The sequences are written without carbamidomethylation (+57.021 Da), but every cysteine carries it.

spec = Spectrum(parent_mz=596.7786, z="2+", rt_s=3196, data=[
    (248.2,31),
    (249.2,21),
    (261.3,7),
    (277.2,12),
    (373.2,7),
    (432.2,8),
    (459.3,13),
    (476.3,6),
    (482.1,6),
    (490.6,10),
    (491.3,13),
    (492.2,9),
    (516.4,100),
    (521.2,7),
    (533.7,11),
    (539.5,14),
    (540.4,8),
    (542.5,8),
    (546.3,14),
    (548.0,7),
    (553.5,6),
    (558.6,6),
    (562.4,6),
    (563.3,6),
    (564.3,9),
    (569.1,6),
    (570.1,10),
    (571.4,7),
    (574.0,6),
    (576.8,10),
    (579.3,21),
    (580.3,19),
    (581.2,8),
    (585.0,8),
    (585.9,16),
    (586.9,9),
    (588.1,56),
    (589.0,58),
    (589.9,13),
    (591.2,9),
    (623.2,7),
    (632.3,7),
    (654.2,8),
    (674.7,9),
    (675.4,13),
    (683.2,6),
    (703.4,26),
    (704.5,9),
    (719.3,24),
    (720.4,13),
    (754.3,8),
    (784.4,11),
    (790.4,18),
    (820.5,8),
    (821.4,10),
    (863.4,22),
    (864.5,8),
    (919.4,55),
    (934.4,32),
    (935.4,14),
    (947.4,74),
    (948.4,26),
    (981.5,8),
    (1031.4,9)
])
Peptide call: DPCTSSIGLDK
Confidence: good, 90%
Modifications: only the fixed ones | Molecular formula: C48H81N13O20S | Bond coverage: 6 of 10 | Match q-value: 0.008 | Residues the ladder does not order: S6-I7, G8-K11
Annotation:
- 373.2: b3
- 432.2: y4
- 490.6: y9(2+)
- 539.5: y10(2+)
- 588.1: precursor-18(2+)
- 632.3: y6
- 719.3: y7
- 720.4: y7 M+1
- 820.5: y8

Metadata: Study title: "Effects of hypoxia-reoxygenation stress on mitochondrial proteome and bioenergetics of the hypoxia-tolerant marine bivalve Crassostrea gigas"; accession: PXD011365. The sample is from Magallana gigas. Conditions of this sample: material: gill mitochondria; extract: phosphoprotein-enriched mitochondrial proteins. The proteins were cleaved with trypsin. Ion dissociation was performed by CID. The fragment scans are low resolution (about ±0.5 m/z).